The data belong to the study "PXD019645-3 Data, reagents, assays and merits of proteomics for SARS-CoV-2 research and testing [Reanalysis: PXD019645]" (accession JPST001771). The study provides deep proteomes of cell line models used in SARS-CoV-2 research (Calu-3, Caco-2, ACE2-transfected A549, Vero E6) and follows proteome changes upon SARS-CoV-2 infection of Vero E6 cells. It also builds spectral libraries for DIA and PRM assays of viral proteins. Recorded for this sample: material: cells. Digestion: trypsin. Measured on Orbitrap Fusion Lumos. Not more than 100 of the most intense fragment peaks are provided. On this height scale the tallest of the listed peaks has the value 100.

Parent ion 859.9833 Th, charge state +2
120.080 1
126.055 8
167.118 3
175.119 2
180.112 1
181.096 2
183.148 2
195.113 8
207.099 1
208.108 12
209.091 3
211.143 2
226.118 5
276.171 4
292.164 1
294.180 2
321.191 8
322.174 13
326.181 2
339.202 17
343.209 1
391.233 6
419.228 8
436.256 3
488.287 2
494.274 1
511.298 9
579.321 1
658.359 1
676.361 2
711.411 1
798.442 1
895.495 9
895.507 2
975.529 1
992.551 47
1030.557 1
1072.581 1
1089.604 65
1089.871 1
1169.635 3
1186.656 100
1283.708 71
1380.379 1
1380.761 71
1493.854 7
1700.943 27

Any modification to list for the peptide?
Negative.

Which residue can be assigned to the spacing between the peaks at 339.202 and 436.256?
Difference 97.054, in line with proline (P) (residue mass 97.053).

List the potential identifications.
- QPLPPPPPPSSIPAPAR	99%

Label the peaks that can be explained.
- PP-CO internal, 167.118
- y1, 175.119
- PL-CO internal, 183.148
- PP internal, 195.113
- b2-H2O, 208.108
- b2-NH3, 209.091
- PL internal, 211.143
- b2, 226.118
- PPP internal, 292.164
- b3-H2O, 321.191
- b3-NH3, 322.174
- y3-NH3, 326.181
- b3, 339.202
- y3, 343.209
- b4-NH3, 419.228
- b4, 436.256
- y5-NH3, 494.274
- y5, 511.298
- y7, 711.411
- y8, 798.442
- y9, 895.495
- y10-NH3, 975.529
- y10, 992.551
- y11-NH3, 1072.581
- y11, 1089.604
- y12-NH3, 1169.635
- y12, 1186.656
- y13, 1283.708
- y14, 1380.761
- y15, 1493.854

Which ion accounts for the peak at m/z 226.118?
The signal at m/z 226.118 is annotated b2: the first 2 residues (QP), charge 1+.

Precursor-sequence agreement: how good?
The calculated m/z equals 859.9830; accordingly, the error equals +0.3 ppm.